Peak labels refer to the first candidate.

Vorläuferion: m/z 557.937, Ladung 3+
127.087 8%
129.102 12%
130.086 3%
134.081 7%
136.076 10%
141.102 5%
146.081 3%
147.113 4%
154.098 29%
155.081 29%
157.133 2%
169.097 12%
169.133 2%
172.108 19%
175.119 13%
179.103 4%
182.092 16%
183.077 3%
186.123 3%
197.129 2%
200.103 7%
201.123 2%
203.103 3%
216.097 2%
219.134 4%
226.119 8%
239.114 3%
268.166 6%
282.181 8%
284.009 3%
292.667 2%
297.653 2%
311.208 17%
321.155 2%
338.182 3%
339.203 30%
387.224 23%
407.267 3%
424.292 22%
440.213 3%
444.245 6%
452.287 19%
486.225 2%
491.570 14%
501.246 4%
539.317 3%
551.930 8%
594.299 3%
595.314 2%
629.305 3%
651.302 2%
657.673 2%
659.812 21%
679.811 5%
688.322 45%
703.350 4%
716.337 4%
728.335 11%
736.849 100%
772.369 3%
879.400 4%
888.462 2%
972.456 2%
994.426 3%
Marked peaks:
ion	m/z
y1	175.119
y2	338.182
y3	501.246
y4	629.305
y5	716.337
y6	879.400
y7	994.426
y10++	659.812
y11++	688.322
y12++	736.849
y12+++	491.570
y13++	772.369
b2	200.103
y2-NH3	321.155
y10-NH3++	651.302
y11-NH3++	679.811
y12-NH3++	728.335
b2-H2O	182.092
b2-NH3	183.077
a2	172.108
parent-H2O+++	551.930
internal PG-CO	127.087
internal AP-CO	141.102
internal PG	155.081
internal AP	169.097
internal SQ	216.097
internal APG	226.119
internal PGPARD	594.299
immonium Y	136.076
Peptide: QAPGPARDYSQYYR
ID confidence: high, 99%
PTMs: none
Elemental formula: C74H106N22O23
Calculated mass: 1670.7801 Da
From protein: Keratin, type I cytoskeletal 17 (KRT17, Q04695)
Order not fixed by the main ion series: P5-R7

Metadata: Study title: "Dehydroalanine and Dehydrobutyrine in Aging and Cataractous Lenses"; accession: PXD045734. Sample species: Homo sapiens. Recorded for this sample: material: lens fiber cells; extract: urea-insoluble fraction; lens region: cortex. enzyme=trypsin. Mass spectrometer Q Exactive, fragmentation HCD.